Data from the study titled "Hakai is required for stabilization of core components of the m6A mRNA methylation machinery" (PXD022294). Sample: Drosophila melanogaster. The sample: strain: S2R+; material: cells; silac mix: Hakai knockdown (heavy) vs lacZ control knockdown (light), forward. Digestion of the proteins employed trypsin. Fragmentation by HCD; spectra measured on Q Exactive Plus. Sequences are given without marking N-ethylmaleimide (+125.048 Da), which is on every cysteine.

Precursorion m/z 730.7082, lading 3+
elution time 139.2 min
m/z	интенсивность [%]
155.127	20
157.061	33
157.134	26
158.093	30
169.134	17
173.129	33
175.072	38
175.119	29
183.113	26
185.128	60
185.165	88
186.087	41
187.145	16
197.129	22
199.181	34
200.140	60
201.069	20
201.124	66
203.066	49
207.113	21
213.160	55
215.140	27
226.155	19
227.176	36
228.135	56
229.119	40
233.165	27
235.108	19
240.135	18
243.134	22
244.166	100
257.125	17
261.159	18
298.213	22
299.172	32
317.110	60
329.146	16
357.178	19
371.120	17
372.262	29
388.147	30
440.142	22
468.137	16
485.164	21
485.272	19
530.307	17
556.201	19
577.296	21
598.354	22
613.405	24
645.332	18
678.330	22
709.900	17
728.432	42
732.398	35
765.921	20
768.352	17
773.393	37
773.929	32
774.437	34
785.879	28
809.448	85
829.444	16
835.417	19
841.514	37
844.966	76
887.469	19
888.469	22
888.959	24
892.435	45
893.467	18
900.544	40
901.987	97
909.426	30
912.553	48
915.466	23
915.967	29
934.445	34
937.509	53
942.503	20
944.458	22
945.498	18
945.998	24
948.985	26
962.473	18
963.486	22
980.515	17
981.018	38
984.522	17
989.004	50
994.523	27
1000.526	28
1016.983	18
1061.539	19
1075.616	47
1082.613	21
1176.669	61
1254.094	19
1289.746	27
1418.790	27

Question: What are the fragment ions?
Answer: y2 +PK (244.166) | y3 +K (372.262) | y5 +QL (613.405) | y6 +D (728.432) | y7 +L (841.514) | y8 +A (912.553) | y9 +Y (1075.616) | y10 +T (1176.669) | y11 +L (1289.746) | y12 +E (1418.790) | y12^2 (709.900) | y13^2 +Q (773.929) | y14^2 +A (809.448) | y15^2 +A (844.966) | y16^2 +N (901.987) | y17^2 +A (937.509) | y18^2 +N (994.523) | b2 +SD (203.066) | b3 +N (317.110) | b4 +A (388.147) | y2-18 (226.155) | y16-17^2 (893.467) | b4-17 (371.120) | b5-17 (485.164) | b6-17 (556.201) | a2 (175.072) | int ANA (257.125) | int AQE (329.146) | int LDQ (357.178) | int DQLK (485.272) | y13^2 13C (774.437)

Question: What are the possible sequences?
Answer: SDNANAAQELTYALDQLKPK, very strong, 99%

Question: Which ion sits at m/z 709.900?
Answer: The annotation at m/z 709.900 is y12^2, which stands for the last 12 residues (ELTYALDQLKPK), charge 2+.